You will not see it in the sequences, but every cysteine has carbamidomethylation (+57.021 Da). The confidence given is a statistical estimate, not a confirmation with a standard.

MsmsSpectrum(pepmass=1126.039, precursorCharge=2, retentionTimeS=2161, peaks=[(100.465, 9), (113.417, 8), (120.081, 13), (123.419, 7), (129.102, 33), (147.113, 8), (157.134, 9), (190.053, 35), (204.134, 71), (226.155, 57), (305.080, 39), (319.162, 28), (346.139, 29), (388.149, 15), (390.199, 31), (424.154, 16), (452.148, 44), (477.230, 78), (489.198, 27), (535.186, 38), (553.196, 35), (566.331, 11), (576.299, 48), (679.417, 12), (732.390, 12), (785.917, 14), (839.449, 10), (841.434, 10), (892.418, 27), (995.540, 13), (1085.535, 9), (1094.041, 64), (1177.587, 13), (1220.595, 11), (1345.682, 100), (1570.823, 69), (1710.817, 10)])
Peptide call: [Acetyl]-M[Oxidation]DFTQPKPATALCGVVSADGK [99%]
PTMs: acetylation on the N-terminus and oxidation on M1
Intensity explained: 88%
Cleavages seen: 15 of 20
Taxon: Mus musculus
Observed mass: 2250.063 Da
Assignments: [(120.081, "immonium F"), (129.102, "y1-H2O"), (147.113, "y1"), (190.053, "b1"), (204.134, "y2"), (226.155, "int. PK"), (305.080, "b2"), (319.162, "y3"), (388.149, "b3-CH4SO"), (390.199, "y4"), (424.154, "a3"), (452.148, "b3"), (477.230, "y5"), (489.198, "b4-CH4SO"), (535.186, "b4-H2O"), (553.196, "b4"), (566.331, "int. PKPATA"), (576.299, "y6"), (732.390, "y8"), (785.917, "y16(2+)"), (841.434, "y17-NH3(2+)"), (892.418, "y9"), (1094.041, "p-CH4SO(2+)"), (1177.587, "y12"), (1345.682, "y14"), (1570.823, "y16")]

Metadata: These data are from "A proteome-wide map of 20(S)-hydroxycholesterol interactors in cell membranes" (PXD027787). The sample derives from Mus musculus. Digested with trypsin. Ions fragmented via HCD.